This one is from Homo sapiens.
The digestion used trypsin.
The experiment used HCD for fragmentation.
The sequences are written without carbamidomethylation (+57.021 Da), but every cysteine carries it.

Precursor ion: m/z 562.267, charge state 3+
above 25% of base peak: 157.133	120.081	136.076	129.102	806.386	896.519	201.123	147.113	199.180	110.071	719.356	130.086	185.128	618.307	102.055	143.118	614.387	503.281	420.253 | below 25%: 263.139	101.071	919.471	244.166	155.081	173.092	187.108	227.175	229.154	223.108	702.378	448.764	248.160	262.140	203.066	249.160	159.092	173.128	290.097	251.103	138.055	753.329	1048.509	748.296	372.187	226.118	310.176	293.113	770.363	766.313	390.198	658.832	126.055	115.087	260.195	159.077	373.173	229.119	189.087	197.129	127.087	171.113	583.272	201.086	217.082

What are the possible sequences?
ALSDSYELSTDLQDK
Certainty: almost certain

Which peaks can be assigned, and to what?
101.071 immonium Q; 102.055 immonium E; 129.102 y1-H2O; 130.086 y1-NH3; 136.076 immonium Y; 147.113 y1; 157.133 a2; 185.128 b2; 244.166 a3; 262.140 y2; 290.097 internal-SDS; 372.187 y3-H2O; 373.173 y3-NH3; 390.198 y3; 503.281 y4; 618.307 y5; 719.356 y6; 806.386 y7; 919.471 y8; 1048.509 y9

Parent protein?
IQ motif and SEC7 domain-containing protein 2 (IQSEC2, Q5JU85), residues 318 to 332.

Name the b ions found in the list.
b2.

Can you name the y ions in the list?
y1, y2, y3, y4, y5, y6, y7, y8 and y9.